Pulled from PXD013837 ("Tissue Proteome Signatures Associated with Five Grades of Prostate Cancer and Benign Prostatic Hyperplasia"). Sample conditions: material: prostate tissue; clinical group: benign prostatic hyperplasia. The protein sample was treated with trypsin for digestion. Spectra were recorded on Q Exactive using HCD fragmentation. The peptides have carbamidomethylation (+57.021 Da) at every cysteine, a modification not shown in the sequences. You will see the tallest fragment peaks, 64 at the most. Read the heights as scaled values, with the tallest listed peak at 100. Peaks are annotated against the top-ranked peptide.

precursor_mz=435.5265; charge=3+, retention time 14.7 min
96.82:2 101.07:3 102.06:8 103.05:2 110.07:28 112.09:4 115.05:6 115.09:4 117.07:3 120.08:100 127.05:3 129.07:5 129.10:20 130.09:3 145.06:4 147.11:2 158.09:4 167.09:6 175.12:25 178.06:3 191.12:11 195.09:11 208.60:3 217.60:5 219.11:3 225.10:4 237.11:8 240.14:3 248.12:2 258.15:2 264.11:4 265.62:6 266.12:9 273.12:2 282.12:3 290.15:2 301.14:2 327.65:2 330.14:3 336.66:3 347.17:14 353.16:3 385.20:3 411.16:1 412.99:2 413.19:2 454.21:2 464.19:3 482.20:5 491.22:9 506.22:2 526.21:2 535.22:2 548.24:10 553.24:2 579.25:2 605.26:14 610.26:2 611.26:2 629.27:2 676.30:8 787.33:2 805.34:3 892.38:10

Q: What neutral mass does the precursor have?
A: Using (m/z − 1.00728) × 3, the mass is 1303.558 Da.

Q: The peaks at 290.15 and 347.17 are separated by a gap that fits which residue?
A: Subtraction gives 57.02, which matches the residue mass of glycine (G) (57.02).

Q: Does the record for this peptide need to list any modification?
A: None.

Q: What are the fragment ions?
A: y1 +R = 175.12 | y2 +D = 290.15 | y3 +G = 347.17 | y4++ +S = 217.60 | y5 +G = 491.22 | y6 +G = 548.24 | y7 +G = 605.26 | y8 +A = 676.30 | y9 +E = 805.34 | y10 +S = 892.38 | y13++ +AGH = 579.25 | b2 +FA = 219.11 | b4 +GH = 413.19 | b6 +SE = 629.27 | y1-NH3 = 158.09 | y2-NH3 = 273.12 | y3-NH3 = 330.14 | y4-H2O++ = 208.60 | y5-H2O++ = 237.11 | y6-H2O++ = 265.62 | y11-H2O++ = 506.22 | y12-NH3++ = 535.22 | b6-H2O = 611.26 | a2 = 191.12 | a4 = 385.20 | int. AG-CO = 101.07 | int. GG = 115.05 | int. GS-CO = 117.07 | int. GS-H2O = 127.05 | int. AG = 129.07 | int. GS = 145.06 | int. GH-CO = 167.09 | int. GH = 195.09 | int. HS = 225.10 | int. GHS-H2O = 264.11 | int. AGH = 266.12 | int. GHS = 282.12 | int. AGHS = 353.16 | int. GHSE = 411.16 | imm(E) = 102.06 | imm(H) = 110.07 | imm(R-NH3) = 112.09 | imm(F) = 120.08

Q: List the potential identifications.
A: FAGHSEAGGGSGDR
Est. probability: 99%
Not ruled out: none

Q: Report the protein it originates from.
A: Serine/threonine-protein kinase PAK 4 (PAK4, O96013), residues 138 to 151.

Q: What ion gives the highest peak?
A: The peak at m/z 120.08 belongs to imm(F), i.e. the immonium ion of phenylalanine.